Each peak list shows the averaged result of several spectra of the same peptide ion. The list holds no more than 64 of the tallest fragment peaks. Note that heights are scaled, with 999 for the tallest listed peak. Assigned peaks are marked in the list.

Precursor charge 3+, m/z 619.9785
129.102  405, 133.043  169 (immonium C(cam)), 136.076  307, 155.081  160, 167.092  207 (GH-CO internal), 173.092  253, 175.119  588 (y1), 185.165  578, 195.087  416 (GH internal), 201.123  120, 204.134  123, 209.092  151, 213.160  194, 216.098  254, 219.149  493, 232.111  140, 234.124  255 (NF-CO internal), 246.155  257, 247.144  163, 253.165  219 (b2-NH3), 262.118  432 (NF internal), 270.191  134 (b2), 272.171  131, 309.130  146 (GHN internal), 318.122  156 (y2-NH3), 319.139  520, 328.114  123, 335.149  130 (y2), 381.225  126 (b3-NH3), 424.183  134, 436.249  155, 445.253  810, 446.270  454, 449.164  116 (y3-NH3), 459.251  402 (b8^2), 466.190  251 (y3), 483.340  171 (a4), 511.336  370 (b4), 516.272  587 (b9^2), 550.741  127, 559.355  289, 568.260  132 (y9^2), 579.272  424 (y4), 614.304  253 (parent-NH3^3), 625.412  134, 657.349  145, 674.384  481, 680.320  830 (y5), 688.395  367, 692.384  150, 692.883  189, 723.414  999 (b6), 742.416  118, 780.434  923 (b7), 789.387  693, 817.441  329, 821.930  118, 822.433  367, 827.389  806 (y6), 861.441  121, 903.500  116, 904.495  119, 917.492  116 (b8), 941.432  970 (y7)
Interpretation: IRQLPDGHNFTLMC[+57.0215]R - 0.99
PTMs: carbamidomethylation on C14 | Elemental formula: C79H128N26O22S2 | Theoretical neutral mass: 1856.9138 Da | Intensity explained: 51% | Bonds covered: 11 of 14 | From protein: Uncharacterized protein YciO (yciO, P0AFR4) | Protein positions: 56-70 | Organism: Escherichia coli | Residues the ladder does not order: I1-R2, Q3-L4, P5-D6

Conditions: Sample from Escherichia coli. Note that fragmentation was by HCD.